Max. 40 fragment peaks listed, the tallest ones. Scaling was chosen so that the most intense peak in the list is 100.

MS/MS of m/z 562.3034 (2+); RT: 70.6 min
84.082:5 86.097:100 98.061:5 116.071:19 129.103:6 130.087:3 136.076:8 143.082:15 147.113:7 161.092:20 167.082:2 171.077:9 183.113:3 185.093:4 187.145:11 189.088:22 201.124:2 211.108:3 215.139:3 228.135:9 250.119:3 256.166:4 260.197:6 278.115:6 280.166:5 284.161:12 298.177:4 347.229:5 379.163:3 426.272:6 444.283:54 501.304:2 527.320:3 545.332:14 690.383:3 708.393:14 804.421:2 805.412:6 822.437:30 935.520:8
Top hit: STINYTPSLK
Confidence: 99%
Other possibilities: none close
Modified residues: none | Calculated monoisotopic mass: 1122.5921 Da | Mass error: +0.1 ppm | Bonds covered: 8 of 9 | Observed mass: 1122.592 Da | Stretches of unproven order: S1-T2
Marked peaks: 84.082 is Imm-K-NH3 | 86.097 is Imm-L/I | 129.103 is y1-H2O | 130.087 is y1-NH3 | 136.076 is Imm-Y | 147.113 is y1 | 161.092 is a2 | 167.082 is int. PS-H2O | 171.077 is b2-H2O | 183.113 is int. SL-H2O | 185.093 is int. PS | 187.145 is int. TI-CO | 189.088 is b2 | 201.124 is int. SL | 215.139 is int. TI | 228.135 is int. IN | 250.119 is int. NY-CO | 260.197 is y2 | 278.115 is int. NY | 280.166 is int. PSL-H2O | 284.161 is b3-H2O | 298.177 is int. PSL | 347.229 is y3 | 379.163 is int. NYT | 426.272 is y4-H2O | 444.283 is y4 | 527.320 is y5-H2O | 545.332 is y5 | 690.383 is y6-H2O | 708.393 is y6 | 804.421 is y7-H2O | 805.412 is y7-NH3 | 822.437 is y7 | 935.520 is y8

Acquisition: Digest: trypsin. Setup: Q Exactive HF, HCD.